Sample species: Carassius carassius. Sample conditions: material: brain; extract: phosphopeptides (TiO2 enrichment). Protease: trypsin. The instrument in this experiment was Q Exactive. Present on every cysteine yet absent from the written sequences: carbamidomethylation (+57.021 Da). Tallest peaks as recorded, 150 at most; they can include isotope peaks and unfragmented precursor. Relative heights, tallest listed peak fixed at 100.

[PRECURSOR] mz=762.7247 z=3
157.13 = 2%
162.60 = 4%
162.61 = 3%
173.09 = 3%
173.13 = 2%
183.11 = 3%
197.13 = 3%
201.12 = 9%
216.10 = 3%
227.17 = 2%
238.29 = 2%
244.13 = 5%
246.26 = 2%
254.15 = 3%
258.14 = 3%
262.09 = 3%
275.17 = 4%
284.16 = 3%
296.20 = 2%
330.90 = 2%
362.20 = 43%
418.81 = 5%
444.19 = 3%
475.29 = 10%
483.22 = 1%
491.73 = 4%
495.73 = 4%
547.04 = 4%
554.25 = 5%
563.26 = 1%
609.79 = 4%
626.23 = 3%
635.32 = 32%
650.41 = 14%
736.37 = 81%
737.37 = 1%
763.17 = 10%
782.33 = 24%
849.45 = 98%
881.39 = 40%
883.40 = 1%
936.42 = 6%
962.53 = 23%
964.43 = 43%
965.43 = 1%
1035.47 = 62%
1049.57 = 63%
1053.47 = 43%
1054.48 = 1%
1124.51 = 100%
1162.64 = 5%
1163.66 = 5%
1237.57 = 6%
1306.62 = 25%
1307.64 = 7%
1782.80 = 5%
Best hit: NDQHMGVVTAAISLITCLSQK
Probability: 0.99
PTMs: only the fixed ones; Chemical formula: C96H164N28O32S2; Theoretical neutral mass: 2285.1508 Da; Error: +0.6 ppm; Measured neutral mass: 2285.152 Da; Specificity: one end was not made by the enzyme
Fragment annotation: 1124.51 = b11; 849.45 = y7; 736.37 = y6; 1049.57 = y9; 1035.47 = b10-H2O; 1053.47 = b10; 964.43 = b9-H2O; 362.20 = y3; 881.39 = b8; 635.32 = y5; 1306.62 = b13-H2O; 782.33 = b7; 962.53 = y8; 475.29 = y4; 201.12 = internal VT; 554.25 = b11-NH3++; 1162.64 = y10; 244.13 = internal TAA; 275.17 = y2; 491.73 = b9++; 173.09 = y3-NH3++; 626.23 = b5; 183.11 = internal VT-H2O; 258.14 = y2-NH3; 262.09 = internal TC; 216.10 = internal SQ; 173.13 = internal VT-CO; 227.17 = internal LI; 965.43 = b9-H2O iso1; 737.37 = y6 iso1; 1054.48 = b10 iso1